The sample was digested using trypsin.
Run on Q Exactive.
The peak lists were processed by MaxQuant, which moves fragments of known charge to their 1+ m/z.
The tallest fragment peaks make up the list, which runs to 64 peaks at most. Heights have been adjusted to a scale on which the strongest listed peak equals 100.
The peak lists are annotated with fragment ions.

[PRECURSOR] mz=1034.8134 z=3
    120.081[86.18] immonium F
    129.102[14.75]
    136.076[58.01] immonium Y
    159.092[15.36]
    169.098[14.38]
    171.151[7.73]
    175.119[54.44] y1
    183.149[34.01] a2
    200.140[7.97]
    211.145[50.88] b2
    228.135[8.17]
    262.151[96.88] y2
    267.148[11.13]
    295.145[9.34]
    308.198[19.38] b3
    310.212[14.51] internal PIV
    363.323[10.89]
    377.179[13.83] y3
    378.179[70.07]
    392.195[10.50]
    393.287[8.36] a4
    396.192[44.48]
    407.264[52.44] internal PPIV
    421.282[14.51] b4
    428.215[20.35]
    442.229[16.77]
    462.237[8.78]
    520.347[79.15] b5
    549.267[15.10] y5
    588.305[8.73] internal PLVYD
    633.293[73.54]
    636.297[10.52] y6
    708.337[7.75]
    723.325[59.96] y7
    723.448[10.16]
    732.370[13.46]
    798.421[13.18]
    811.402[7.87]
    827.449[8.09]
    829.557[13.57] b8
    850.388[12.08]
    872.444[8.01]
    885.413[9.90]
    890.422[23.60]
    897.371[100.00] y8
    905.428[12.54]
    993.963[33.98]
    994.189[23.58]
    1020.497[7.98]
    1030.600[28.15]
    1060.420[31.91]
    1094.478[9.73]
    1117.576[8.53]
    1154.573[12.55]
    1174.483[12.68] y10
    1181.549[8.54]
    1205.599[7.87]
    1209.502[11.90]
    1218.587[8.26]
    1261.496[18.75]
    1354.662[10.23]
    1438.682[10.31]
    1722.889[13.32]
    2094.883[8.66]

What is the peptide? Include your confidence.
1) LPPIVPLVYDFDEDDLSNYC(pam)SSTADSR 0.90

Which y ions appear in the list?
y1, y2, y3, y5, y6, y7, y8 and y10.

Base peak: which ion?
Ion y8 is the peak at m/z 897.371: the last 8 residues (CSSTADSR), charge 1+.

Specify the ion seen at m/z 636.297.
You are looking at y6 at m/z 636.297, which corresponds to the last 6 residues (STADSR), charge 1+.